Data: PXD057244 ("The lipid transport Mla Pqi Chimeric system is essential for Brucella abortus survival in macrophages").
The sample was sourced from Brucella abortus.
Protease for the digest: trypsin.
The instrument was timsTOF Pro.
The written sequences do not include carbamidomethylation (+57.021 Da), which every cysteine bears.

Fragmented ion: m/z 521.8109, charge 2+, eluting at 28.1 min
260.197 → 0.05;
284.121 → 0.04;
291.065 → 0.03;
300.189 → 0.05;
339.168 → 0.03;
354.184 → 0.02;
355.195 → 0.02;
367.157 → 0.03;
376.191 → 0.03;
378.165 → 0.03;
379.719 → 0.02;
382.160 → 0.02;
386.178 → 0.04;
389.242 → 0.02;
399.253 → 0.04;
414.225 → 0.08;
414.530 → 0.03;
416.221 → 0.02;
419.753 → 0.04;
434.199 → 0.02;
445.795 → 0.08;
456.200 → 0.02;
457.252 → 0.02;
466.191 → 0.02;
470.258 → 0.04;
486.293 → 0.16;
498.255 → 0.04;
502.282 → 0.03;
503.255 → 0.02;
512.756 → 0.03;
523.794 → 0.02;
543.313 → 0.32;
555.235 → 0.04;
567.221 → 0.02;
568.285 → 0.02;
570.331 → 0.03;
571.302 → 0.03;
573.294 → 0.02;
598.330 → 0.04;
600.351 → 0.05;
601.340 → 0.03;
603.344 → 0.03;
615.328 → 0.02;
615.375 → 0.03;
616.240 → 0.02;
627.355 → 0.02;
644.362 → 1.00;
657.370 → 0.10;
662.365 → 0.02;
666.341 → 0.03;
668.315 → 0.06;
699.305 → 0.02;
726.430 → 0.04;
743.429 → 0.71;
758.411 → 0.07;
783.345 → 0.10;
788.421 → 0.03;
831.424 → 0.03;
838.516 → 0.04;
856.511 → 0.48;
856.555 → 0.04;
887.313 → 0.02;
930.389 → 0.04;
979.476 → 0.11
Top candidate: SVIVTGPELK
Est. probability: 0.99
Mods: none; Molecular formula: C47H83N11O15; Monoisotopic mass: 1041.6070 Da; Precursor mass error: +0.2 ppm; Matched intensity: 60%; Source protein: DNA-directed RNA polymerase subunit beta' (rpoC, Q57CP9); Organism: Brucella abortus; Order taken from the database: S1-V2, L9-K10
Fragment assignments:
m/z 644.362: y6
m/z 743.429: y7
m/z 856.511: y8
m/z 543.313: y5
m/z 486.293: y4
m/z 260.197: y2
m/z 300.189: b3
m/z 419.753: y8-H2O++
m/z 838.516: y8-H2O
m/z 389.242: y3
m/z 355.195: int(VTGP)